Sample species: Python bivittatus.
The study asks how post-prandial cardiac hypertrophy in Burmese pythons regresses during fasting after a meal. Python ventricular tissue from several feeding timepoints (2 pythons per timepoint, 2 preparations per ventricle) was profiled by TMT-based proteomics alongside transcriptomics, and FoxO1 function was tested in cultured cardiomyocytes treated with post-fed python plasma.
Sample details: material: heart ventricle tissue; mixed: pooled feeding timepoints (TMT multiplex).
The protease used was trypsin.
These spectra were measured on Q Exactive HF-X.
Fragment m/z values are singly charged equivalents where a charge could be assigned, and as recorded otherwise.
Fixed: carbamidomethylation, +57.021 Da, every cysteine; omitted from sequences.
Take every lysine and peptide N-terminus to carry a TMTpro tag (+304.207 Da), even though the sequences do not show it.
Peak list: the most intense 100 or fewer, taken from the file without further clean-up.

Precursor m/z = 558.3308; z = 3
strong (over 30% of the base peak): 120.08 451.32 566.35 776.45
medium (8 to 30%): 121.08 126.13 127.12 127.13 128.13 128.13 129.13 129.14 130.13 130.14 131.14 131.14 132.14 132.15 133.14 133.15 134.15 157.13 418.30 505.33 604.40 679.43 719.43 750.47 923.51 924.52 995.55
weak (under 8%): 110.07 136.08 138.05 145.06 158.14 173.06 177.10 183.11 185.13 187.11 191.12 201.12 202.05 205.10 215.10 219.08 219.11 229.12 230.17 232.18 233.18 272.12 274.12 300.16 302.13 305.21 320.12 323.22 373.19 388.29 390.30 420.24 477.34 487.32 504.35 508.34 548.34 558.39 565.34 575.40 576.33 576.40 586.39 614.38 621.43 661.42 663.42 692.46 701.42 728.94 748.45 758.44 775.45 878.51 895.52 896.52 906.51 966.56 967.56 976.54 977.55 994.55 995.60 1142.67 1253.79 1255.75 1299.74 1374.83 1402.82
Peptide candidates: {"LSVDGFAIDK": "very high"}
Calculated monoisotopic mass: 1671.9693 Da; Bond coverage: 9 of 9; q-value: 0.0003; Protein match: Aminopeptidase (NPEPPS, A0A9F2KV83); Location: 810-819; Protein's organism: Python bivittatus
Assignments: b5 (776.45) | F immonium (120.08) | y2 (566.35) | y1 (451.32) | b4 (719.43) | y3 (679.43) | b2 (505.33) | b1 (418.30) | tag reporter (128.13) | b3 (604.40) | tag reporter (127.12) | tag reporter (131.14) | tag reporter (128.13) | tag reporter (132.15) | F immonium isotope (121.08) | tag reporter (134.15) | tag reporter (129.14) | tag reporter (129.13) | tag reporter (133.14) | tag reporter (132.14) | tag reporter (127.13) | tag reporter (130.14) | tag reporter (133.15) | tag reporter (130.13) | tag reporter (131.14) | tag reporter (126.13) | int(AI-28) (157.13) | y4 (750.47) | b6 (923.51) | b7 (994.55) | whole tag (305.21) | b3-18 (586.39) | b2-18 (487.32) | a6 (895.52) | int(GF-28) (177.10) | a1 (390.30) | int(SVD) (302.13) | int(AI) (185.13) | int(VD) (215.10) | a3 (576.40) | int(GF) (205.10) | y2-18 (548.34) | int(ID-28) (201.12) | int(DG) (173.06) | int(ID) (229.12) | int(AI-28) isotope (158.14) | int(DGF) (320.12) | int(FA-28) (191.12) | int(FA) (219.11) | b4-18 (701.42) | a7 (966.56) | int(SV) (187.11) | b5-18 (758.44) | int(AID) (300.16) | int(VDG) (272.12) | int(DG-28) (145.06) | a2 (477.34) | a5 (748.45) | b7-18 isotope (977.55) | b7-18 (976.54) | y3-18 (661.42)